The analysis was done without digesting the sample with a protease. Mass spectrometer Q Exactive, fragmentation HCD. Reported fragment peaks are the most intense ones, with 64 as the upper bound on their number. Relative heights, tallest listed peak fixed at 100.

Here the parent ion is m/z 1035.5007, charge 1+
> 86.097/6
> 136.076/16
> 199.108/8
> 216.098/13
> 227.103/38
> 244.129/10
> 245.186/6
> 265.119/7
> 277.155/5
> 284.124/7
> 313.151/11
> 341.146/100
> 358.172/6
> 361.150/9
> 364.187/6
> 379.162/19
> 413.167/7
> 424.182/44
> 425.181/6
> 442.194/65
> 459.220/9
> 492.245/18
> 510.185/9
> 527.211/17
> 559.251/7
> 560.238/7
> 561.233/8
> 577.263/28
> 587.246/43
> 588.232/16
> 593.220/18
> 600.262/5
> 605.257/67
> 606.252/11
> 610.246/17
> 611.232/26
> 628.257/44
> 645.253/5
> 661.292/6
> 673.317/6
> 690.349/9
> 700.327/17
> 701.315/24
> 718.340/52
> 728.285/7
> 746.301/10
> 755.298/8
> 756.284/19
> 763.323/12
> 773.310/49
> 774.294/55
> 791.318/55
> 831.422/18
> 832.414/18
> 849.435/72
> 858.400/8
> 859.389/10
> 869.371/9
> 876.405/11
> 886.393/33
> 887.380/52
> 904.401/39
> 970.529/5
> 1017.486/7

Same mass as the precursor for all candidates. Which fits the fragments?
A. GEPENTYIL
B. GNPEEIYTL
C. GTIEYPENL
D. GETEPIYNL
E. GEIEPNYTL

The answer is A.

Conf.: 0.99
Fragment ions: y2 (245.186), y7 (849.435), b3 (284.124), b4 (413.167), b5 (527.211), b6 (628.257), b7 (791.318), b8 (904.401), y7-H2O (831.422), y7-NH3 (832.414), b5-NH3 (510.185), b6-H2O (610.246), b6-NH3 (611.232), b7-H2O (773.310), b7-NH3 (774.294), b8-H2O (886.393), b8-NH3 (887.380), a6 (600.262), a7 (763.323), a8 (876.405), precursor-H2O (1017.486), internal EP-CO (199.108), internal NT (216.098), internal EP (227.103), internal TY (265.119), internal YI (277.155), internal PEN (341.146), internal NTY-H2O (361.150), internal NTY (379.162), internal PENT (442.194), internal NTYI (492.245), internal PENTY (605.257), internal PENTYI (718.340), immonium L/I (86.097), immonium Y (136.076)